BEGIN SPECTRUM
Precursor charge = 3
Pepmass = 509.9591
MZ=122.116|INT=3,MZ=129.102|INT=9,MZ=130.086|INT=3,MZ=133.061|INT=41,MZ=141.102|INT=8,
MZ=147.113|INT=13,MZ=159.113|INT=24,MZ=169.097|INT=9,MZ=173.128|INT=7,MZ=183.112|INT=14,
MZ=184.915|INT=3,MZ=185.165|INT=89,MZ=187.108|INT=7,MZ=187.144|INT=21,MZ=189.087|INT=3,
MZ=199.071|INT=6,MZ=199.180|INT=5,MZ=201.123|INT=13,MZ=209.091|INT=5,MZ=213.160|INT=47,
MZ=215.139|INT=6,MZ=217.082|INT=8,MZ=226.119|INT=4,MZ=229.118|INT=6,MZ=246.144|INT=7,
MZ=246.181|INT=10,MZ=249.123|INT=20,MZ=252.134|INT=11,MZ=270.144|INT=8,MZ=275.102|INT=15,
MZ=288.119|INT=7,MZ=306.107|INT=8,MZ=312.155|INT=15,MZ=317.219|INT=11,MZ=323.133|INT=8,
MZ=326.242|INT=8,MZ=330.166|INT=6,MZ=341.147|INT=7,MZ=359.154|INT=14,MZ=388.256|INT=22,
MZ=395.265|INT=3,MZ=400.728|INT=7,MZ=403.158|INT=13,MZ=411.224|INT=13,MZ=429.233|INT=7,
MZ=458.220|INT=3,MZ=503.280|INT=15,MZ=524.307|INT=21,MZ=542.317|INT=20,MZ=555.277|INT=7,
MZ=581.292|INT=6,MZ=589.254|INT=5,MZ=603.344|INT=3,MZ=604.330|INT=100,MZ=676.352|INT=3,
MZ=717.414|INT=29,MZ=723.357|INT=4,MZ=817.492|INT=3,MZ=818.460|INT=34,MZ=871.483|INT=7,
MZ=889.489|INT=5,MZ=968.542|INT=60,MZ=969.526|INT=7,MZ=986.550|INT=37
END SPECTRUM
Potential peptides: {"VILSEPATITN(deam)AAVK": "99%"}
Error: -0.1 ppm
Bond coverage: 11 of 14
Precursor neutral mass: 1526.855 Da
Order taken from the database: V1-I2, S4-E5, P6-A7
Peaks accounted for:
129.102	y_1-H2O
130.086	y_1-NH3
141.102	internal PA-CO
147.113	y_1
159.113	y_3 2+
169.097	internal PA
173.128	internal LS-CO
183.112	internal LS-H2O
185.165	a_2
187.144	internal TI-CO
189.087	internal SE-CO
199.071	internal SE-H2O
201.123	internal LS
213.160	b_2
215.139	internal TI
217.082	internal SE
246.181	y_2
252.134	internal PAT-H2O
270.144	internal PAT
288.119	internal TN(deam)A
312.155	internal LSE-H2O
317.219	y_3
326.242	b_3
330.166	internal LSE
359.154	internal TN(deam)AA
388.256	y_4
395.265	b_4-H2O
400.728	y_8-H2O 2+
503.280	y_5
524.307	b_5-H2O
542.317	b_5
604.330	y_6
717.414	y_7
818.460	y_8
871.483	y_9-H2O
968.542	y_10-H2O
969.526	y_10-NH3
986.550	y_10

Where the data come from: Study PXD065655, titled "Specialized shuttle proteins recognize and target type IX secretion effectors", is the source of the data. The sample comes from Flavobacterium johnsoniae. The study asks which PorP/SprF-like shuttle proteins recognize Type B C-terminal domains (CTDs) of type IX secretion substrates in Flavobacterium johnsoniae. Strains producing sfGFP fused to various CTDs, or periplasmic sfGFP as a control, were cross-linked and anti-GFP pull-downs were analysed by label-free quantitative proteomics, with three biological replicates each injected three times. Recorded for this sample: strain: CJ1827 (streptomycin-resistant derivative of ATCC 17061); material: cell lysate; medium: Casitone Yeast Extract (CYE); extract: anti-GFP co-immunoprecipitation after DSSO cross-linking. The proteins underwent trypsin digestion. The instrument used was Q Exactive Plus. Charge deconvolution was applied to those fragments whose charge was readable.